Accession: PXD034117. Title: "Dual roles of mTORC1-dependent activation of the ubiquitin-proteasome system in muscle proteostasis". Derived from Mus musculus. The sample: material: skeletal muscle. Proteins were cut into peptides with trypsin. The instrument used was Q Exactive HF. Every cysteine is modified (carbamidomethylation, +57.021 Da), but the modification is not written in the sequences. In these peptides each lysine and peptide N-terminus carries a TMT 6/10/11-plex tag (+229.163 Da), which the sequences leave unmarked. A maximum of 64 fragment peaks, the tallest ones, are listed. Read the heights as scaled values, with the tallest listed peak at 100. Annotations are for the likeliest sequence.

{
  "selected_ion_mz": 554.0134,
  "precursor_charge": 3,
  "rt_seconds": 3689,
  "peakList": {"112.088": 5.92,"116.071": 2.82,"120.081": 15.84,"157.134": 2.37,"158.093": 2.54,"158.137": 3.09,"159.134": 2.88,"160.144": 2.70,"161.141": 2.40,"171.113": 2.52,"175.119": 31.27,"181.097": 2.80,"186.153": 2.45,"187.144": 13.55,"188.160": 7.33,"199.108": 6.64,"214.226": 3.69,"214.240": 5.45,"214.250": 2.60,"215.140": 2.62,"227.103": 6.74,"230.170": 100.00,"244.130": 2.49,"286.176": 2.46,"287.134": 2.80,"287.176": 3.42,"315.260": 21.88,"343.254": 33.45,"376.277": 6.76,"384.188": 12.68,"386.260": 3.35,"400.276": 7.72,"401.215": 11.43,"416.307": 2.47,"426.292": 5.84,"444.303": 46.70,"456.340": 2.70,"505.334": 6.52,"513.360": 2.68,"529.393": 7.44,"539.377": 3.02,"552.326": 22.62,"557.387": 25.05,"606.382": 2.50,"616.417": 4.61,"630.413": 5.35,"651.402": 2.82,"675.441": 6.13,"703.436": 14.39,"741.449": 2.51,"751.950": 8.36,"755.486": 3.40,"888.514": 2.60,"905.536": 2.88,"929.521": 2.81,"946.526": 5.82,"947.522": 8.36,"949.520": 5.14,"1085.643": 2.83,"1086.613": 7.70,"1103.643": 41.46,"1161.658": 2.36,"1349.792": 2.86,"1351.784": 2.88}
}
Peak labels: imm(R-NH3) (112.088); imm(F) (120.081); y1-NH3 (158.093); internal PT-CO (171.113); y1 (175.119); internal PT-H2O (181.097); internal TI-CO (187.144); internal PT (199.108); internal TI (215.140); internal PE (227.103); whole tag (230.170); y2-NH3 (287.134); a1 (315.260); b1 (343.254); y3-NH3 (384.188); y3 (401.215); a2 (416.307); b2-H2O (426.292); b2 (444.303); internal FK (505.334); a3 (529.393); b3-H2O (539.377); y7²⁺ (552.326); b3 (557.387); internal TFK (606.382); b7²⁺ (630.413); internal PTFK (703.436); y4-NH3 (741.449); b5 (755.486); y5-NH3 (888.514); y5 (905.536); y7-NH3 (1086.613); y7 (1103.643)
First choice: ITIPTFKPER - 99%
Explained intensity: 79% | Backbone bonds with an ion: 6 of 9 | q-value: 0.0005 | From protein: Titin (Ttn, A2ASS6) | Position in protein: 2065-2074 | Measured neutral mass: 1659.018 Da | Residues whose order the peaks leave open: P4-T5, F6-K7, P8-E9